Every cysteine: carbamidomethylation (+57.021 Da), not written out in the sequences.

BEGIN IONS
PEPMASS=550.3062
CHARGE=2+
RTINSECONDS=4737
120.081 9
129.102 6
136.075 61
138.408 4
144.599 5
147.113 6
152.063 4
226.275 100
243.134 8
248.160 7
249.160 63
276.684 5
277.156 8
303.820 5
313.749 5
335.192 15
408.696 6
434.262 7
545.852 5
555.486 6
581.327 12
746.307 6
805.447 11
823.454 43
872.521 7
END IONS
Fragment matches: [(249.160, "a2"), (136.075, "imm. Y"), (823.454, "y7"), (335.192, "y3"), (581.327, "y5"), (805.447, "y7-H2O"), (120.081, "imm. F"), (243.134, "internal IE"), (277.156, "b2"), (248.160, "y2"), (434.262, "y4"), (129.102, "y1-H2O"), (147.113, "y1")]
Peptide: YIELFVSTK (confidence 99%)
PTMs: none; Elemental formula: C53H82N10O15; Precursor mass error: +1.6 ppm; Intensity explained: 62%; Bond coverage: 6 of 8; Source protein: RRM domain-containing protein (CHLRE_14g628100v5, A0A2K3CYH8); Taxon: Chlamydomonas reinhardtii; Measured neutral mass: 1098.598 Da

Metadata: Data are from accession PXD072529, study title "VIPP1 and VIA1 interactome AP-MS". The study covers Synechocystis sp. PCC 6803 and Chlamydomonas reinhardtii. Experimental condition: extract: co-immunoprecipitation eluate, in-gel trypsin digest. The proteins were cleaved with trypsin. Ions fragmented via HCD.